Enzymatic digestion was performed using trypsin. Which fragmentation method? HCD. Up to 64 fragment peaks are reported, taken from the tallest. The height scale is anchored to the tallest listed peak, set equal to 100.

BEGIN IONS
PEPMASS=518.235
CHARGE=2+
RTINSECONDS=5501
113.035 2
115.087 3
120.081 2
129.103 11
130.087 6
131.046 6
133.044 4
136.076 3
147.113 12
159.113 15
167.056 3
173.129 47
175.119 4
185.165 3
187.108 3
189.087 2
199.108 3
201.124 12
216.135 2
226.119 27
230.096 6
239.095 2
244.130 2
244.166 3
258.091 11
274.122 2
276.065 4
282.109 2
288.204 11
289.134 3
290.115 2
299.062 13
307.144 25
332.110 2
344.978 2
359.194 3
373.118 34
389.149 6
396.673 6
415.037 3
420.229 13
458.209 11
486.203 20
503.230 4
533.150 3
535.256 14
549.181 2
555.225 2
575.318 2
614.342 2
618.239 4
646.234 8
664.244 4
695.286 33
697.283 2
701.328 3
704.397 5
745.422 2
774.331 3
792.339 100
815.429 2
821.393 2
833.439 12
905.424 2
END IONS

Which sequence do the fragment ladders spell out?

The neutral mass of the precursor (m/z 518.235, 2+) is 1034.455 Da.

The y ladder begins at 19.018 (water plus a proton) and is read from the C-terminus:
y1 147.113: +128.095 = K
y2 307.144: +160.031 = C(+57.02)
y3 420.229: +113.085 = L/I
y4 535.256: +115.027 = D
y5 695.286: +160.030 = C(+57.02)
y6 792.339: +97.053 = P
y7 905.424: +113.085 = L/I
From the end of the y ladder to the whole peptide (MH+): 130.04 = S with the terminal +43.01

In the b series, reading runs from the N-terminus and begins at a proton (1.007):
b1 131.046: +130.039 = S with the terminal +43.01
b2 244.130: +113.084 = L/I

The peptide matched here is [Carbamyl]-SLPC[Carbamidomethyl]DIC[Carbamidomethyl]K; its mass is calculated as 1034.453 Da. The masses do not tell L from I, so that choice is not read from the ladders.

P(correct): 99%
Assigned peaks: 129.10 (y1-18) | 130.09 (y1-17) | 131.05 (b1) | 133.04 (imm(C(cam))) | 147.11 (y1) | 216.14 (a2) | 226.12 (b2-18) | 230.10 (internal PC[Carbamidomethyl]-28) | 244.13 (b2) | 258.09 (internal PC[Carbamidomethyl]) | 274.12 (internal IC[Carbamidomethyl]) | 276.07 (internal C[Carbamidomethyl]D) | 289.13 (y2-18) | 290.12 (y2-17) | 307.14 (y2) | 373.12 (internal PC[Carbamidomethyl]D) | 389.15 (internal C[Carbamidomethyl]DI) | 396.67 (y6^2) | 420.23 (y3) | 486.20 (internal LPC[Carbamidomethyl]D) | 535.26 (y4) | 549.18 (internal C[Carbamidomethyl]DIC[Carbamidomethyl]) | 646.23 (internal PC[Carbamidomethyl]DIC[Carbamidomethyl]) | 695.29 (y5) | 774.33 (y6-18) | 792.34 (y6) | 905.42 (y7)